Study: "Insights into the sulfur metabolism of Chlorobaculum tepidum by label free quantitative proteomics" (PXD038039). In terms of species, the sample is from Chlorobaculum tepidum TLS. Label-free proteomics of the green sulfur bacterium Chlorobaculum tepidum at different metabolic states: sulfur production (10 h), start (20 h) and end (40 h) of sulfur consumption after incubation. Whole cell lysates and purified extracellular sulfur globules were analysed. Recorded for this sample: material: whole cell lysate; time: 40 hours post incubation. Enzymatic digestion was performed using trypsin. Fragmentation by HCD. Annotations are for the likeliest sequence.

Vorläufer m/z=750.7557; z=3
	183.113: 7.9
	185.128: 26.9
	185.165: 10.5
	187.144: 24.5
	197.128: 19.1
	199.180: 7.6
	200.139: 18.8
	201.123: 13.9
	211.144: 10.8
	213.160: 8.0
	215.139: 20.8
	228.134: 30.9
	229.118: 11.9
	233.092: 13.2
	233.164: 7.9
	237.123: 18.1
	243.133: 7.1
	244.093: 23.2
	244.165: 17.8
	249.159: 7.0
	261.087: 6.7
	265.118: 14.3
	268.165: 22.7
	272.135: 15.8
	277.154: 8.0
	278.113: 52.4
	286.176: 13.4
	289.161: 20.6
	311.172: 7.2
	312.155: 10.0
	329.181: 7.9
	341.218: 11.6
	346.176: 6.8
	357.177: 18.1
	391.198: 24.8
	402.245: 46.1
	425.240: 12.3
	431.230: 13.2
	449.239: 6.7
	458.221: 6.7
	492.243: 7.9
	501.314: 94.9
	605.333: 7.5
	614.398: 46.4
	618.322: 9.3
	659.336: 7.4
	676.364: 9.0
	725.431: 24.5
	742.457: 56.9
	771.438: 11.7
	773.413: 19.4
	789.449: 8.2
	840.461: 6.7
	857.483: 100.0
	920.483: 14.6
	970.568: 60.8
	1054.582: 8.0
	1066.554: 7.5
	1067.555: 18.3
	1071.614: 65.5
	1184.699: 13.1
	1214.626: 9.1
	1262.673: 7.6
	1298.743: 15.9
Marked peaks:
289.161	y2 +NR
402.245	y3 +I
501.314	y4 +V
614.398	y5 +I
742.457	y6 +Q
857.483	y7 +D
970.568	y8 +I
1071.614	y9 +T
1184.699	y10 +I
1298.743	y11 +N
185.128	b2 +AL
286.176	b3 +T
449.239	b4 +Y
676.364	b6 +LN
789.449	b7 +L
1066.554	b9 +YN
272.135	y2-NH3
725.431	y6-NH3
840.461	y7-NH3
1054.582	y9-NH3
268.165	b3-H2O
431.230	b4-H2O
659.336	b6-NH3
771.438	b7-H2O
1262.673	b11-H2O
185.165	IV-CO internal
187.144	LT-CO internal
197.128	LT-H2O internal
200.139	LN-CO internal
201.123	ID-CO internal
213.160	IV internal
215.139	LT internal
228.134	LN internal
229.118	ID internal
237.123	TY-CO internal
244.093	DQ internal
249.159	YL-CO internal
265.118	TY internal
277.154	YL internal
278.113	YN internal
311.172	NIT-H2O internal
329.181	NIT internal
341.218	LNL internal
357.177	IDQ internal
391.198	YLN internal
458.221	TIDQ internal
492.243	TYLN internal
Likeliest peptide: ALTYLNLYNITIDQIVINR
ID confidence: 99%
PTMs: none | Cleavages seen: 15 of 18 | Protein's organism: Chlorobaculum tepidum | Measured neutral mass: 2249.245 Da | Residues whose order the peaks leave open: A1-L2, L5-N6, N18-R19